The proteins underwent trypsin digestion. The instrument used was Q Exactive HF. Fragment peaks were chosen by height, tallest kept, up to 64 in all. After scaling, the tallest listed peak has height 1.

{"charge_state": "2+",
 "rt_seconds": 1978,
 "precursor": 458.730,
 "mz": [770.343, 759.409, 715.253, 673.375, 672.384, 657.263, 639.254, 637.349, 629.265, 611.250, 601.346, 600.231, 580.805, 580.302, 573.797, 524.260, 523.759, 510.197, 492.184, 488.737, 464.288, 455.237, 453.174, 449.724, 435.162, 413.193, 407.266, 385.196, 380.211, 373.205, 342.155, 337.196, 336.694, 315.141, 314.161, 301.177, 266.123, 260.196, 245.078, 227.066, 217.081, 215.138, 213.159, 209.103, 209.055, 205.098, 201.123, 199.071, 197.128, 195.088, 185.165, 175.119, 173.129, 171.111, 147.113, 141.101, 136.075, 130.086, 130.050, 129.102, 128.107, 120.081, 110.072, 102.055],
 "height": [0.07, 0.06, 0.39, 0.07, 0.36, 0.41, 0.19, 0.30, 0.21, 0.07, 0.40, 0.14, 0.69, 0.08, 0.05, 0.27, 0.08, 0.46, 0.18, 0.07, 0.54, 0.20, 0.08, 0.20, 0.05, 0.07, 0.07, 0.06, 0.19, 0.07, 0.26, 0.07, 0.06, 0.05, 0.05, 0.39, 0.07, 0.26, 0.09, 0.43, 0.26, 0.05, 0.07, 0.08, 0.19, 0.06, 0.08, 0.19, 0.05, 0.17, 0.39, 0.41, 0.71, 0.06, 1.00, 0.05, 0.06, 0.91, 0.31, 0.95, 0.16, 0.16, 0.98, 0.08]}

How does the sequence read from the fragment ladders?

The precursor, m/z 458.730 with charge state 2+, has neutral mass 915.445 Da.

Start at 19.018 (water plus a proton) and follow the y series from the C-terminus:
y1 147.113: +128.095 = K
y2 260.196: +113.083 = L/I
y3 407.266: +147.070 = F
y4 464.288: +57.022 = G
y5 601.346: +137.058 = H
y6 672.384: +71.038 = A
y7 759.409: +87.025 = S
Last y ion to MH+: 157.04 = D with the terminal +42.01

b ions, from the N-terminus, starting at a proton (1.007):
b2 245.078: +244.071 = possibly D + E, or M(+15.99) + P
b4 453.174: +208.096 = possibly A + H
b5 510.197: +57.023 = G
b6 657.263: +147.066 = F
b7 770.343: +113.080 = L/I
Going from the last b ion to the whole peptide (MH+ minus water): 128.10 = K

With a calculated mass of 915.445 Da, (+42.01)-DSAHGFLK is the matched peptide. The steps do not tell L from I, so the letters chosen there are not shown by the ladders.

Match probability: 90%
Peak assignments:
* 147.113 = y1
* 260.196 = y2
* 407.266 = y3
* 464.288 = y4
* 601.346 = y5
* 301.177 = y5(2+)
* 672.384 = y6
* 336.694 = y6(2+)
* 759.409 = y7
* 380.211 = y7(2+)
* 245.078 = b2
* 453.174 = b4
* 510.197 = b5
* 657.263 = b6
* 770.343 = b7
* 129.102 = y1-H2O
* 130.086 = y1-NH3
* 227.066 = b2-H2O
* 435.162 = b4-H2O
* 492.184 = b5-H2O
* 639.254 = b6-H2O
* 130.050 = a1
* 217.081 = a2
* 629.265 = a6
* 449.724 = p-H2O(2+)
* 195.088 = internal-HG
* 205.098 = internal-GF
* 209.103 = internal-AH
* 266.123 = internal-AHG
* 342.155 = internal-HGF
* 413.193 = internal-AHGF
* 455.237 = internal-HGFL
* 110.072 = immonium H
* 120.081 = immonium F